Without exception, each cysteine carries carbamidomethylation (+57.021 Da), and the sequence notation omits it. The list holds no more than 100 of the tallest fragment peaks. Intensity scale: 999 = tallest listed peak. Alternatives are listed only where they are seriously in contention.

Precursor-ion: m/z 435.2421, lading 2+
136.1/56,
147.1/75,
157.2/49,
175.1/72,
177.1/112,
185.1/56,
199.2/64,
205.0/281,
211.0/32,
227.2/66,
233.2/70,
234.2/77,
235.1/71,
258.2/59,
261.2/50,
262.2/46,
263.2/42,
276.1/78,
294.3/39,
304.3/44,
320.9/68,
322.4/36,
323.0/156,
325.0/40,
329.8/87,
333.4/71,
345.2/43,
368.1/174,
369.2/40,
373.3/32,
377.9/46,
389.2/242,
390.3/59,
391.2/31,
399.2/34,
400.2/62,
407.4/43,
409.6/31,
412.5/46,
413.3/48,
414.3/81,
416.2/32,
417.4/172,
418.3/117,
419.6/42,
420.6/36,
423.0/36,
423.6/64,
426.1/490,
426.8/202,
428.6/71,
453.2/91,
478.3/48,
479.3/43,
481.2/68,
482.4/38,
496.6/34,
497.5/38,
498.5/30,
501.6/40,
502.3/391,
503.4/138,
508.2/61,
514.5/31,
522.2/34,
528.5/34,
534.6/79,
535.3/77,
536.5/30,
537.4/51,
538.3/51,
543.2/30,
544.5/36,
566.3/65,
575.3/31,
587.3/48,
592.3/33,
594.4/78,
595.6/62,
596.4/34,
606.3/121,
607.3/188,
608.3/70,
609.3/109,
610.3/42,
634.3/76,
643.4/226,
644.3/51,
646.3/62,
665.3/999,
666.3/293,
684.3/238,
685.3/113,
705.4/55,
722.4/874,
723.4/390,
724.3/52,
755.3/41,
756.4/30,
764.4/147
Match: FGYLLEK, very high
Modified residues: none | Molecular formula: C43H64N8O11 | Precursor error: +0.2 ppm | Intensity explained: 44% | Cleavages seen: 6 of 6 | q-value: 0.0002 | Residues the ladder does not order: none
Peak assignments: 147.1 y1, 276.1 y2, 389.2 y3, 502.3 y4, 665.3 y5, 722.4 y6, 205.0 b2, 368.1 b3, 481.2 b4, 594.4 b5, 258.2 y2-H2O, 177.1 a2, 426.1 p-H2O(2+), 136.1 Y immonium, 369.2 b3+i, 390.3 y3+i, 503.4 y4+i, 666.3 y5+i

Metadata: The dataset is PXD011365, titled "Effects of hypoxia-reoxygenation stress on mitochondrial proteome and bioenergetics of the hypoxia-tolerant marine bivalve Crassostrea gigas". The sample was sourced from Magallana gigas. Recorded for this sample: material: gill mitochondria; extract: phosphoprotein-enriched mitochondrial proteins. Protease for the digest: trypsin. Fragment m/z values are accurate only to about 0.5.